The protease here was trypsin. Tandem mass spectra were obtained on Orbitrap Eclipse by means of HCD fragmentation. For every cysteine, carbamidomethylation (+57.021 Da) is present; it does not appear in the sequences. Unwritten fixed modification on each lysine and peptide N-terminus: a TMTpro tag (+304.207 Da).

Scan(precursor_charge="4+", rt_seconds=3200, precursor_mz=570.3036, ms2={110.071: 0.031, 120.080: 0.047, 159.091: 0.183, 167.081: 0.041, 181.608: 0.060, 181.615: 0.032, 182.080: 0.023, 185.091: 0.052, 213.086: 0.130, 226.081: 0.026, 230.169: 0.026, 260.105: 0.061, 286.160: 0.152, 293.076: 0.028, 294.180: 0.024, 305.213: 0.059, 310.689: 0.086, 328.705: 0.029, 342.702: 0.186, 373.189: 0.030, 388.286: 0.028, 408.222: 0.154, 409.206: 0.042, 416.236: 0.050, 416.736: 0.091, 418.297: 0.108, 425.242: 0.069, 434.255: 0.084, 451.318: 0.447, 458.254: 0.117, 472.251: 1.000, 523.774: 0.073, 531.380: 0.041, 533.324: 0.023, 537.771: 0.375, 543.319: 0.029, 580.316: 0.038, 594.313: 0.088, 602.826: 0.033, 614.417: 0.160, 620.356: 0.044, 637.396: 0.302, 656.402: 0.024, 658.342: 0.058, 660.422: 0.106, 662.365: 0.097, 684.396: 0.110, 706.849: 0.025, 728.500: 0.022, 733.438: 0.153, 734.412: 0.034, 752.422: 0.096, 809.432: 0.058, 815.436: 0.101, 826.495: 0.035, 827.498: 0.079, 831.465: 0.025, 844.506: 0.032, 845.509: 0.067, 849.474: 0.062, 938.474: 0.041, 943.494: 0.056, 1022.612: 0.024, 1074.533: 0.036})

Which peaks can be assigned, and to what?
y1 451.32 | y2 637.40 | y3 752.42 | y4 849.47 | y4++ 425.24 | b1 434.26 | b2++ 286.16 | b3 684.40 | b3++ 342.70 | b4 815.44 | b4++ 408.22 | b5 943.49 | b5++ 472.25 | b6 1074.53 | b6++ 537.77 | b7++ 594.31 | b8++ 658.34 | y2-NH3++ 310.69 | y3-H2O 734.41 | y4-H2O 831.47 | y4-H2O++ 416.24 | b9-NH3++ 706.85 | a2 543.32 | a3 656.40 | internal PD-CO 185.09 | internal PD 213.09 | internal MQ 260.11 | internal IMQ 373.19 | imm(H) 110.07 | imm(W) 159.09 | tag ion 305.21

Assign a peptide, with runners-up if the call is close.
EHIMQMLQNPDWK
Reliability: 99%